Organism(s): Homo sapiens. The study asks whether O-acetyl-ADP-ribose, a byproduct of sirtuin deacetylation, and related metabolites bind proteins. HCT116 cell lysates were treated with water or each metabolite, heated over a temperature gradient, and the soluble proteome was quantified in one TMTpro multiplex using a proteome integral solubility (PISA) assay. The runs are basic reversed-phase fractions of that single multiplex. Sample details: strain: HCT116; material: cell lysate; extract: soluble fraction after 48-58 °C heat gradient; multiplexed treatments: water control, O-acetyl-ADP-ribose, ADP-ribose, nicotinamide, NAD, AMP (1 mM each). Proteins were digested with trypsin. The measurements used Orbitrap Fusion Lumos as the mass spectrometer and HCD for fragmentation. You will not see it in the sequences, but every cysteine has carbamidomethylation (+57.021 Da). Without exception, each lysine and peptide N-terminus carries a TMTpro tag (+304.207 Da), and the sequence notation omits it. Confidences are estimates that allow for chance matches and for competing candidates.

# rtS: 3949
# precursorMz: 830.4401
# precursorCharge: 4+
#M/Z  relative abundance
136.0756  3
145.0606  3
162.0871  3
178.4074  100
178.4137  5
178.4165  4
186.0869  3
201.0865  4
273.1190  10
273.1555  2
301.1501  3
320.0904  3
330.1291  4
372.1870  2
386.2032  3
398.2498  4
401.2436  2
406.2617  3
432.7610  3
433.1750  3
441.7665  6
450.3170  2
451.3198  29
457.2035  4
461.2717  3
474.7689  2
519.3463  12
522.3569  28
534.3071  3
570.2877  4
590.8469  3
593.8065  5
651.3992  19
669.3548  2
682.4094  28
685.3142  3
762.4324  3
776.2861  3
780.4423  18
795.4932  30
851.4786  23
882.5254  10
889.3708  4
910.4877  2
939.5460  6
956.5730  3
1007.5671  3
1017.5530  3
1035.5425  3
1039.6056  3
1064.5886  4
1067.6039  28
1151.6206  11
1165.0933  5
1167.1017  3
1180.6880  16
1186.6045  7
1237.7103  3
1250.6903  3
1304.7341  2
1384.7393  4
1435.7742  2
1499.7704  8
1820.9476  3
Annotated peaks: 451.32: y1, 522.36: y2, 651.40: y3, 780.44: y4, 851.48: y5, 1007.57: y7, 1064.59: y8, 1151.62: y9, 1250.69: y10, 910.49: y16++, 406.26: b1, 519.35: b2, 682.41: b3, 795.49: b4, 882.53: b5, 939.55: b6, 1067.60: b7, 1180.69: b8, 1237.71: b9, 1384.74: b10, 1499.77: b11, 762.43: y4-H2O, 1435.77: b11-CH4SO, 1039.61: a7, 145.06: int(SG), 186.09: int(GQ), 201.09: int(AE), 273.12: int(SGQ), 301.15: int(VSGG), 320.09: int(GM[+15.9949]D), 330.13: int(AEE), 386.20: int(ISGQ), 433.18: int(IGM[+15.9949]D), 457.20: int(PSSGQ), 570.29: int(PSSGQL), 136.08: imm. Y
Sequence: TIYISGQIGM[+15.9949]DPSSGQLVSGGVAEEAK
Conf.: 0.99
PTMs: oxidation on M10 | Calculated monoisotopic mass: 3317.7310 Da | Precursor error: +0.1 ppm | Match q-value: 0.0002 | Protein match: 2-iminobutanoate/2-iminopropanoate deaminase (RIDA, P52758) | Location: 30-56